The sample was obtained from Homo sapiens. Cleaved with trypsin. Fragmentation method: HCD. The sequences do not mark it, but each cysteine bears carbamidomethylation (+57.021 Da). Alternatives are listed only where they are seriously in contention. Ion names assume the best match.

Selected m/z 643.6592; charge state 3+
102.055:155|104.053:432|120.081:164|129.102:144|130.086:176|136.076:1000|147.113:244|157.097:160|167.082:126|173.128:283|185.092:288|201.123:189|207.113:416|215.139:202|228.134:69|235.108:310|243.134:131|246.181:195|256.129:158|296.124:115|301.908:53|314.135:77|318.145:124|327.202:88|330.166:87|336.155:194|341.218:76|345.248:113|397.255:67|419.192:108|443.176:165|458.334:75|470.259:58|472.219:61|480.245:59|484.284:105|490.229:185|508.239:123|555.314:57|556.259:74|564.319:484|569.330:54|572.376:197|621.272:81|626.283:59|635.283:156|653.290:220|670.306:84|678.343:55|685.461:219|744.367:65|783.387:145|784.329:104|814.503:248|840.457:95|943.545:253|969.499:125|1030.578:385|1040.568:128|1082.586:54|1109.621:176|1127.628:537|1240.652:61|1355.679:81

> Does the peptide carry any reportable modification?
No modifications to list.

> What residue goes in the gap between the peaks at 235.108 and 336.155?
A difference of 101.047 is observed; it matches threonine (T), residue mass 101.048.

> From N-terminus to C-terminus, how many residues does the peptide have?
17 residues long.

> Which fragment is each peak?
102.055	immonium E
104.053	immonium M
129.102	y1-18
130.086	y1-17
136.076	immonium Y
147.113	y1
157.097	int. PS-28
167.082	int. PS-18
173.128	y3^2+
185.092	int. PS
207.113	a2
215.139	int. EI-28
228.134	int. IN
235.108	b2
243.134	int. EI
246.181	y2
296.124	int. PSE-18
314.135	int. PSE
318.145	b3-18
327.202	int. NLV
336.155	b3
341.218	int. INL
345.248	y3
419.192	b4-18
443.176	int. PSEE
458.334	y4
470.259	int. EINL
480.245	a5
490.229	b5-18
508.239	b5
555.314	y10-18^2+
556.259	int. PSEEI
564.319	y10^2+
572.376	y5
653.290	b6-18
670.306	int. PSEEIN
685.461	y6
784.329	b7-18
814.503	y7
943.545	y8
1030.578	y9
1109.621	y10-18
1127.628	y10
1240.652	y11-18

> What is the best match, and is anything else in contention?
YATTAYMPSEEINLVVK - confident

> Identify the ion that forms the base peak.
m/z 136.076 is assigned as immonium Y, that is, the immonium ion of tyrosine.